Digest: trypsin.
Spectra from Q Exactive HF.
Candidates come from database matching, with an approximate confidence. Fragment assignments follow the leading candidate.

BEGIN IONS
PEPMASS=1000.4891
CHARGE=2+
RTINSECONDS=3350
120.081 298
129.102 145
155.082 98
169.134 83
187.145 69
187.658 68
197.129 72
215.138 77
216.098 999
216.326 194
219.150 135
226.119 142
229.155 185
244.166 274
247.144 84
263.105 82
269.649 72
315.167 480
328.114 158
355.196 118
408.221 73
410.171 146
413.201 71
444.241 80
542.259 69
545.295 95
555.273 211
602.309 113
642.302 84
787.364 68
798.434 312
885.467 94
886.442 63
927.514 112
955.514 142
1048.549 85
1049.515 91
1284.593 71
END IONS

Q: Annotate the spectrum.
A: 216.098 (b2+); 315.167 (b3+); 798.434 (y8+); 120.081 (imm(F)); 244.166 (y2+); 555.273 (int(PVGTAE)); 410.171 (int(FFD)); 129.102 (y1-H2O+); 219.150 (int(VF-CO)); 355.196 (y3-H2O+); 602.309 (y6+); 545.295 (y5+); 885.467 (y9+); 247.144 (int(VF)); 169.134 (int(PV-CO)); 263.105 (int(FD)); 444.241 (y4+); 197.129 (int(PV))

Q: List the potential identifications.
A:
#1 SQVFFDVEYSPVGTAEPK: very strong, 99%

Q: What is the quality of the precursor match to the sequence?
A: Theoretical m/z 1000.4860; mass error +3.1 ppm.

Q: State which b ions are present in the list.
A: b2 and b3.

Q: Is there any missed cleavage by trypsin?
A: Missed cleavages: none.